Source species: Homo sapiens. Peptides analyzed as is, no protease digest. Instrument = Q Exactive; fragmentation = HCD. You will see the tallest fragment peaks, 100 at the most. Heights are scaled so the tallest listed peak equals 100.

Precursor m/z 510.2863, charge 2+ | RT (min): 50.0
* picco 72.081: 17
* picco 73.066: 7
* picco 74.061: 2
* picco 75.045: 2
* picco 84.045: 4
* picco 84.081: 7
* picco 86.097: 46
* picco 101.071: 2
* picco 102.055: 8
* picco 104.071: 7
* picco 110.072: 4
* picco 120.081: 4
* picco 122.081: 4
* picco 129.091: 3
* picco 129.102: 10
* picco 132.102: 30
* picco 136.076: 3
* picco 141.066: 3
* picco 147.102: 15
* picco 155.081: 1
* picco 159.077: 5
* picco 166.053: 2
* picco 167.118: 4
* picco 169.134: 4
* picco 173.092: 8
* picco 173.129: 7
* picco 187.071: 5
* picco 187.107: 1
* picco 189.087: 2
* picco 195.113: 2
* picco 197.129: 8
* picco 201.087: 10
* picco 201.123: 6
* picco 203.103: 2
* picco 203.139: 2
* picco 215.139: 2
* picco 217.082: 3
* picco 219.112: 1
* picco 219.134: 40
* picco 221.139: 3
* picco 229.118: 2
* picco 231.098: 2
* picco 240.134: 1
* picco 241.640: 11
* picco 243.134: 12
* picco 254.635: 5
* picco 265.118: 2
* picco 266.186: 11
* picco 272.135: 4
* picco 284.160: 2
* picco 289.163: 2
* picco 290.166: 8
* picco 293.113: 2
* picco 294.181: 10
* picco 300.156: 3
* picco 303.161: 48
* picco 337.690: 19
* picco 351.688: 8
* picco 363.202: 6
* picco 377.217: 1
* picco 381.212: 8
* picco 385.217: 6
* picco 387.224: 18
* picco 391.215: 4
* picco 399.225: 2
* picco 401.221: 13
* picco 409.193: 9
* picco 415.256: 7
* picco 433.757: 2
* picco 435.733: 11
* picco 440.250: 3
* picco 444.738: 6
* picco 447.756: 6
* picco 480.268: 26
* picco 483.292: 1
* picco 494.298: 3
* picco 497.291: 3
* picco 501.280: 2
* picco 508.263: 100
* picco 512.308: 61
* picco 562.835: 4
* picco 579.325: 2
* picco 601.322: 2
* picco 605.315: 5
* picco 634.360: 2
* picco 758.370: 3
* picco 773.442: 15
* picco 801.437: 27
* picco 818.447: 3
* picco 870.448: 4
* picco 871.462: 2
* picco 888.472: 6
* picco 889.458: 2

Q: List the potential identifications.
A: RDHVPPVSL
ID confidence: high, 99%

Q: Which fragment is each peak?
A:
* 132.102 = y_1
* 219.134 = y_2
* 415.256 = y_4
* 512.308 = y_5
* 272.135 = b_2
* 409.193 = b_3
* 508.263 = b_4
* 254.635 = b_4^2
* 605.315 = b_5
* 303.161 = b_5^2
* 351.688 = b_6^2
* 801.437 = b_7
* 401.221 = b_7^2
* 888.472 = b_8
* 444.738 = b_8^2
* 201.123 = y_2-18
* 494.298 = y_5-18
* 435.733 = b_8-18^2
* 480.268 = a_4
* 773.442 = a_7
* 501.280 = prec-18^2
* 167.118 = internal-PP-28
* 169.134 = internal-VP-28
* 187.107 = internal-VS
* 195.113 = internal-PP
* 197.129 = internal-VP
* 284.160 = internal-PVS
* 294.181 = internal-VPP
* 381.212 = internal-PPVS
* 72.081 = V immonium
* 86.097 = L/I immonium
* 110.072 = H immonium

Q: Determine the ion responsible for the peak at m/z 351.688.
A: The ion observed at m/z 351.688 is b_6^2. It represents the first 6 residues (RDHVPP), charge 2+.

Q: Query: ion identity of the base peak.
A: Assignment for m/z 508.263: b_4, i.e. the first 4 residues (RDHV), charge 1+.

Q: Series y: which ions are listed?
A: y1, y2, y4 and y5.

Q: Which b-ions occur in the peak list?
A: b2, b3, b4, b5, b6, b7 and b8.